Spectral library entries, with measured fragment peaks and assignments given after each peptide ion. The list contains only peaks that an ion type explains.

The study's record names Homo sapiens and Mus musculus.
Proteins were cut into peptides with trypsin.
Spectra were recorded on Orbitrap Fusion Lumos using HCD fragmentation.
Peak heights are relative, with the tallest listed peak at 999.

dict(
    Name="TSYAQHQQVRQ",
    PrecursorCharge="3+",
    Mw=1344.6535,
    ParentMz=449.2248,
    ions={161.092: (662, "a2"), 189.087: (388, "b2"), 303.178: (208, "y2"), 398.215: (578, "y6^2+"), 453.733: (299, "y7-NH3^2+"), 497.763: (726, "y8^2+"), 530.305: (443, "y4"), 579.294: (999, "y9^2+"), 622.811: (552, "y10^2+"), 658.364: (813, "y5"), 795.424: (710, "y6"), 923.480: (226, "y7")}
)
Probability: 0.99